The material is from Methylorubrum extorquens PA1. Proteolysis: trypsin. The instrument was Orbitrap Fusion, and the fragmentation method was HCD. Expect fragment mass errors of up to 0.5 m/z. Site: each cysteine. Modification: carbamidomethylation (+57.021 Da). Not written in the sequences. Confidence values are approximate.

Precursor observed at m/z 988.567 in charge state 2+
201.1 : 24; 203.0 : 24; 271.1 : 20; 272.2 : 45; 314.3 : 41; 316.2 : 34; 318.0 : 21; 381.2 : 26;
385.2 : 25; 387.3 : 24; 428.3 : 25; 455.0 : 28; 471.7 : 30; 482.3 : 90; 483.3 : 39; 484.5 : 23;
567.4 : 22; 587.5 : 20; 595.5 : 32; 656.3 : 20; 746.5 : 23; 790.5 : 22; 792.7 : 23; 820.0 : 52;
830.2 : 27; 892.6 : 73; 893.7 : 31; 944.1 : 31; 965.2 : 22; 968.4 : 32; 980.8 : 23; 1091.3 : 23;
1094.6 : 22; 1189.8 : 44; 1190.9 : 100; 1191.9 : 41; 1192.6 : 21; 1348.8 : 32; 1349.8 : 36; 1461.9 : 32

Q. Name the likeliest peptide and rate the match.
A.
- AMLAELGTPSIPSLLPIPR [0.99]

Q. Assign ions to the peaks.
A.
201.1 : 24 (none); 203.0 : 24 (b2); 271.1 : 20 (none); 272.2 : 45 (y2); 314.3 : 41 (none); 316.2 : 34 (b3); 318.0 : 21 (none); 381.2 : 26 (none);
385.2 : 25 (y3); 387.3 : 24 (b4); 428.3 : 25 (none); 455.0 : 28 (none); 471.7 : 30 (none); 482.3 : 90 (y4); 483.3 : 39 (y4+i); 484.5 : 23 (none);
567.4 : 22 (none); 587.5 : 20 (none); 595.5 : 32 (y5); 656.3 : 20 (none); 746.5 : 23 (none); 790.5 : 22 (none); 792.7 : 23 (none); 820.0 : 52 (none);
830.2 : 27 (none); 892.6 : 73 (y8); 893.7 : 31 (y8+i); 944.1 : 31 (none); 965.2 : 22 (none); 968.4 : 32 (none); 980.8 : 23 (none); 1091.3 : 23 (none);
1094.6 : 22 (none); 1189.8 : 44 (y11); 1190.9 : 100 (none); 1191.9 : 41 (none); 1192.6 : 21 (none); 1348.8 : 32 (none); 1349.8 : 36 (none); 1461.9 : 32 (none)

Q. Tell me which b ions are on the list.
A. b2, b3 and b4.

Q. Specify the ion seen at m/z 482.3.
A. The peak at m/z 482.3 comes from y4, that is, the last 4 residues (PIPR), charge 1+.

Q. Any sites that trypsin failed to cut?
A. Missed sites: 0.